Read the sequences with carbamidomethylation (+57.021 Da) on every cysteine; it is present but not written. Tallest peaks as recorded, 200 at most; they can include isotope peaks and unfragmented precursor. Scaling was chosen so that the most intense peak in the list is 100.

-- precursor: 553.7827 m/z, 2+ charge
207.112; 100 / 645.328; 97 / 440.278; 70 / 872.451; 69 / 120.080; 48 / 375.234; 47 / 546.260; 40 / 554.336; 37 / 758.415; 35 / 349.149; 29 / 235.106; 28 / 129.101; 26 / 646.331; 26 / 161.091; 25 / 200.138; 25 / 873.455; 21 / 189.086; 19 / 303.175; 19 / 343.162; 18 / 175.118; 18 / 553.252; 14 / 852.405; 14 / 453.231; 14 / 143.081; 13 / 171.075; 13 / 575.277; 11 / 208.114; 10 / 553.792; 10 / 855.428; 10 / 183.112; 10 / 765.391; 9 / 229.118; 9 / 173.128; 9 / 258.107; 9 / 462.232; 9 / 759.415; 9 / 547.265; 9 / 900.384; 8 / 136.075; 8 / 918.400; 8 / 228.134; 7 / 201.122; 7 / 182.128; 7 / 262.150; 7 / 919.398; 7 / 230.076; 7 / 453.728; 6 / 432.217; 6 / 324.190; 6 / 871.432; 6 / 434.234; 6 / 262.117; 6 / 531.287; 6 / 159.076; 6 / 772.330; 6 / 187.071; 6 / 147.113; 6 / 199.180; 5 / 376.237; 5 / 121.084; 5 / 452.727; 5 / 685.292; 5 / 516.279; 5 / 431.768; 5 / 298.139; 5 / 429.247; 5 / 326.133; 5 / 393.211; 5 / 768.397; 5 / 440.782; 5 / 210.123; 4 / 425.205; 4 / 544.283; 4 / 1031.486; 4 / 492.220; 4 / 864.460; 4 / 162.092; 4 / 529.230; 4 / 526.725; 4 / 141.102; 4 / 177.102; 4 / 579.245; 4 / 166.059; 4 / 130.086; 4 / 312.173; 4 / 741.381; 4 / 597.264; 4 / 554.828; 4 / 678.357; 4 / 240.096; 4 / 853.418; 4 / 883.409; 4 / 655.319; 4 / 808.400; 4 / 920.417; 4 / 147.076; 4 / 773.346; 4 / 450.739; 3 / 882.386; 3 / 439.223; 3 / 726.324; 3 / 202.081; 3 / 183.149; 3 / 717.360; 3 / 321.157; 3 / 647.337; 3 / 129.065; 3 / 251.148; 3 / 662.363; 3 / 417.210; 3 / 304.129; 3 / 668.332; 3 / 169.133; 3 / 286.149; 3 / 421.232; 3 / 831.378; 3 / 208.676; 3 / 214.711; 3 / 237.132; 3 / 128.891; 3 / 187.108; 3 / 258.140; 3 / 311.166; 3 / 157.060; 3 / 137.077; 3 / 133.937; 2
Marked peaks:
m/z 175.118: y1 +R
m/z 303.175: y2 +Q
m/z 432.217: y3 +E
m/z 546.260: y4 +N
m/z 645.328: y5 +V
m/z 758.415: y6 +I
m/z 872.451: y7 +N
m/z 235.106: b2 +SF
m/z 349.149: b3 +N
m/z 462.232: b4 +I
m/z 286.149: y2-NH3
m/z 529.230: y4-NH3
m/z 741.381: y6-NH3
m/z 855.428: y7-NH3
m/z 207.112: a2
m/z 321.157: a3
m/z 434.234: a4
m/z 200.138: internal-NI-CO
m/z 228.134: internal-NI
m/z 240.096: internal-EQ-H2O
m/z 258.107: internal-EQ
m/z 262.117: internal-FN
m/z 343.162: internal-VNE
m/z 120.080: imm F
m/z 121.084: imm F isotope
m/z 208.114: a2 isotope
m/z 547.265: y4 isotope
m/z 646.331: y5 isotope
m/z 647.337: y5 2nd isotope
m/z 759.415: y6 isotope
m/z 873.455: y7 isotope
Ranked matches:
1) SFNIVNEQR - confident, 99%
Modifications: none
Calculated mass: 1105.5516 Da
Intensity explained: 50%
Cleavages seen: 7 of 8
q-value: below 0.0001
Precursor neutral mass: 1105.551 Da

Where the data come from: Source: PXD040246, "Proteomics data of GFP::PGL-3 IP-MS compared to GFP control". Organism: Caenorhabditis elegans. Peptides were generated by digestion with trypsin. Spectra were recorded on Orbitrap Exploris 480 using HCD fragmentation.